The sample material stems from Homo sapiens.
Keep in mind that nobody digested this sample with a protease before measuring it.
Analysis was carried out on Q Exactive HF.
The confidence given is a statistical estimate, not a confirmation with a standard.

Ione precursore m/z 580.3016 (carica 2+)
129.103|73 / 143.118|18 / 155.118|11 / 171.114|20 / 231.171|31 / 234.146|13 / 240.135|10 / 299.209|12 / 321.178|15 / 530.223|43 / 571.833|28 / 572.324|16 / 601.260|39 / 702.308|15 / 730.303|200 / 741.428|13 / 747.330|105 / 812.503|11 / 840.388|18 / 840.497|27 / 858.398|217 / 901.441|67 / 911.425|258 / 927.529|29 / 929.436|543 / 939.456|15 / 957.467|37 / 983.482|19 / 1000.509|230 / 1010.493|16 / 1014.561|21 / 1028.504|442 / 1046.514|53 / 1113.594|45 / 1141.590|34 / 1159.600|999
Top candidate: REEDAEKAVI
Est. probability: 99%
Modified residues: none
Precursor mass error: +0.5 ppm
Intensity explained: 85%
Cleavages seen: 6 of 9
Measured neutral mass: 1158.589 Da
Residues whose order the peaks leave open: R1-D4
Ion assignments: 143.12 [int. AV-CO], 171.11 [int. AV], 231.17 [y(2)], 299.21 [int. KAV], 530.22 [b(4)], 601.26 [b(5)], 702.31 [a(6)], 730.30 [b(6)], 840.39 [b(7)-H2O], 858.40 [b(7)], 901.44 [a(8)], 911.43 [b(8)-H2O], 929.44 [b(8)], 1000.51 [a(9)], 1010.49 [b(9)-H2O], 1028.50 [b(9)], 1159.60 [p]
Looks chimeric with: RLLEAASVSSK, charge 2, m/z 580.83; its peaks: 234.15 [y(2)], 321.18 [y(3)], 741.43 [b(7)], 840.50 [b(8)], 927.53 [b(9)], 1014.56 [b(10)]